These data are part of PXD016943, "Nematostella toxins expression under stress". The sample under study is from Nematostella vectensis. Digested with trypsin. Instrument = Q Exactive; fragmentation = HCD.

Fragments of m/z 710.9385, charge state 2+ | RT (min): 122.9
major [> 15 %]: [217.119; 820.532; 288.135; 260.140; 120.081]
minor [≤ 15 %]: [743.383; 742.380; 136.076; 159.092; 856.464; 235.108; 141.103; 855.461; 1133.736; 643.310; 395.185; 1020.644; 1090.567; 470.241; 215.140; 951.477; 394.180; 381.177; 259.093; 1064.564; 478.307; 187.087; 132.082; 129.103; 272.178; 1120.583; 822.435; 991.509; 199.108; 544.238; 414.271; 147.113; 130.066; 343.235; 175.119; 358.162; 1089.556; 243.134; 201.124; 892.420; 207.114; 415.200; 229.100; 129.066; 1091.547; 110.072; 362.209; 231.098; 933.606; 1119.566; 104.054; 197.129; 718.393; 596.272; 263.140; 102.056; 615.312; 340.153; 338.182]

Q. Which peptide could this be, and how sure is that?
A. TWLSLPPVIAPVK - confident

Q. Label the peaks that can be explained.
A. y1-H2O at 129.103; y1 at 147.113; imm W at 159.092; a2 at 260.140; b2 at 288.135; y3 at 343.235; y4 at 414.271; b4-H2O at 470.241; int. PPVIA at 478.307; y8 at 820.532; y10 at 1020.644; y11 at 1133.736

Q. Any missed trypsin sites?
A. None present.

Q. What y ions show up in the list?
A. y1, y3, y4, y8, y10 and y11.

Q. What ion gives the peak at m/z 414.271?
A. The ion y4 gives the peak at m/z 414.271; it corresponds to the last 4 residues (APVK), charge 1+.